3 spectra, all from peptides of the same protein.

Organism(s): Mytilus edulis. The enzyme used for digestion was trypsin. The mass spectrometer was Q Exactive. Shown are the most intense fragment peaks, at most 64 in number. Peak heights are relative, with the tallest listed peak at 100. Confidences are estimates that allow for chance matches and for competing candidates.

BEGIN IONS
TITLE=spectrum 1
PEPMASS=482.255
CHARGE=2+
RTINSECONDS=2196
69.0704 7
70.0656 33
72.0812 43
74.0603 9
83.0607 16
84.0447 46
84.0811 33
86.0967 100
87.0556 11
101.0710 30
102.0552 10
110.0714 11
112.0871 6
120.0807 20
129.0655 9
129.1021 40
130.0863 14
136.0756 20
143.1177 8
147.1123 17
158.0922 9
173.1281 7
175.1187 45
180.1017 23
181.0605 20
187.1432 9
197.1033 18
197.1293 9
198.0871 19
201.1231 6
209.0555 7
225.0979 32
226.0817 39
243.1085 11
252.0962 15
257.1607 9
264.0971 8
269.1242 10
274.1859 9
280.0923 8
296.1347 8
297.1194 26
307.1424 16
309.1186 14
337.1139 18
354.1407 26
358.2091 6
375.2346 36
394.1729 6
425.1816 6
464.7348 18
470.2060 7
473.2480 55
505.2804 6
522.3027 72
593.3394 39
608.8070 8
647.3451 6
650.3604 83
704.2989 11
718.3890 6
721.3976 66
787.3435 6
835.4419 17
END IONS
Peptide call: QNAGAFTVR
Assignment confidence: high
Peak labels:
650.3604: y(6)+
522.3027: y(4)+
721.3976: y(7)+
473.2480: parent-H2O++
84.0447: immonium Q-NH3
175.1187: y(1)+
72.0812: immonium V
226.0817: b(2)-NH3+
593.3394: y(5)+
375.2346: y(3)+
225.0979: b(2)-H2O+
101.0710: a(1)+
297.1194: b(3)-NH3+
354.1407: b(4)-NH3+
120.0807: immonium F
835.4419: y(8)+
87.0556: immonium N
243.1085: b(2)+
74.0603: immonium T
129.0655: int(AG)
274.1859: y(2)+
158.0922: y(1)-NH3+
257.1607: y(2)-NH3+
296.1347: b(3)-H2O+
173.1281: int(TV-CO)
201.1231: int(TV)
425.1816: b(5)-NH3+
112.0871: immonium R-NH3
358.2091: y(3)-NH3+
505.2804: y(4)-NH3+

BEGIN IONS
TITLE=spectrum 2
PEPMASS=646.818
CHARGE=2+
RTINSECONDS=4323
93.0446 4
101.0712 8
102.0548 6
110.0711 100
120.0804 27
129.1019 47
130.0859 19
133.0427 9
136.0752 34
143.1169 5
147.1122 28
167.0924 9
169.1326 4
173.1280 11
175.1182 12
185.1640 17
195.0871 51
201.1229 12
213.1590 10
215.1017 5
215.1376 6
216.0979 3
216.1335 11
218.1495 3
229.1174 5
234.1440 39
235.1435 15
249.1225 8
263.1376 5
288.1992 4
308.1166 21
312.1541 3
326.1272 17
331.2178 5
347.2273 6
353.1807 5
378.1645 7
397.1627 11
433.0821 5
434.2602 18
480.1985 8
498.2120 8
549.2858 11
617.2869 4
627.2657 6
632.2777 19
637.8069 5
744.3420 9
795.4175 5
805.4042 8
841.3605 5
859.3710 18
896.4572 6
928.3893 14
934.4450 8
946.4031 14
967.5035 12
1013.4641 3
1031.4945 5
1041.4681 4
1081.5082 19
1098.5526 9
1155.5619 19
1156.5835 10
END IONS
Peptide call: HGMATFVDSLSK
Assignment confidence: high
Peak labels:
110.0711: immonium H
195.0871: b(2)+
129.1019: y(1)-H2O+
234.1440: y(2)+
147.1122: y(1)+
120.0804: immonium F
308.1166: b(3)-H2O+
1155.5619: y(11)+
1081.5082: y(10)-NH3+
130.0859: y(1)-NH3+
434.2602: y(4)+
859.3710: b(8)+
326.1272: b(3)+
946.4031: b(9)+
928.3893: b(9)-H2O+
967.5035: y(9)+
201.1229: int(SL)
216.1335: y(2)-H2O+
397.1627: b(4)+
549.2858: y(5)+
173.1280: int(SL-CO)
167.0924: a(2)+
744.3420: b(7)+
1098.5526: y(10)+
480.1985: b(5)-H2O+
249.1225: int(TF)
498.2120: b(5)+
347.2273: y(3)+
627.2657: b(6)-H2O+
896.4572: y(8)+
795.4175: y(7)+
841.3605: b(8)-H2O+
637.8069: parent-H2O++
215.1017: int(VD)
1041.4681: b(10)-H2O+

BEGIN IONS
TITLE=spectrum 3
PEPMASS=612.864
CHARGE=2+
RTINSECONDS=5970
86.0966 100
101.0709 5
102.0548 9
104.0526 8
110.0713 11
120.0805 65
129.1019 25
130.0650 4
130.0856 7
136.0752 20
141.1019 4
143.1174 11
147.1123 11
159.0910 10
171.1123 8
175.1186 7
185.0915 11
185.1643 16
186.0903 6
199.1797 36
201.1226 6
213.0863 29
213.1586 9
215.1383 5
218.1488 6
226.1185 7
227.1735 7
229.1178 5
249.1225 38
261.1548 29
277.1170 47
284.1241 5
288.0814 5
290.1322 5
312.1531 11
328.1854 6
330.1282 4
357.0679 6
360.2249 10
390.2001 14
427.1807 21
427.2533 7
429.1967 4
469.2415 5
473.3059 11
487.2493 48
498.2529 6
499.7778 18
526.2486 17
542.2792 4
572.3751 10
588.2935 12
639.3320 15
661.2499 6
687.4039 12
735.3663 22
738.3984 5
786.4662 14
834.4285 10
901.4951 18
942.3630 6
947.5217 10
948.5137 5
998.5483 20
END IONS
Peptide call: ILPDVDVLVNK
Assignment confidence: high
Peak labels:
86.0966: immonium L/I
199.1797: a(2)+
261.1548: y(2)+
129.1019: y(1)-H2O+
427.1807: int(PDVD)
998.5483: y(9)+
901.4951: y(8)+
499.7778: y(9)++
526.2486: int(PDVDV)
639.3320: int(PDVDVL)
786.4662: y(7)+
687.4039: y(6)+
147.1123: y(1)+
312.1531: int(PDV)
473.3059: y(4)+
572.3751: y(5)+
360.2249: y(3)+
227.1735: b(2)+
427.2533: int(VDVL)
130.0856: y(1)-NH3+
328.1854: int(DVL)
429.1967: int(DVDV)
330.1282: int(DVD)
Further peaks fit a co-eluting peptide: FELVFTPEGGK (2+, m/z 612.32): b(2)+ 277.1170, b(3)+ 390.2001, y(5)+ 487.2493, y(6)+ 588.2935, y(7)+ 735.3663, y(8)+ 834.4285, y(9)+ 947.5217

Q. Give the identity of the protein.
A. prostaglandin-endoperoxide synthase (MEDL_6265, A0A8S3Q8R8).

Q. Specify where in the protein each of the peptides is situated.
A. ILPDVDVLVNK (183-193), HGMATFVDSLSK (403-414), QNAGAFTVR (415-423).

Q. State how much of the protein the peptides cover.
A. The covered part amounts to 32 of 585 residues (5%).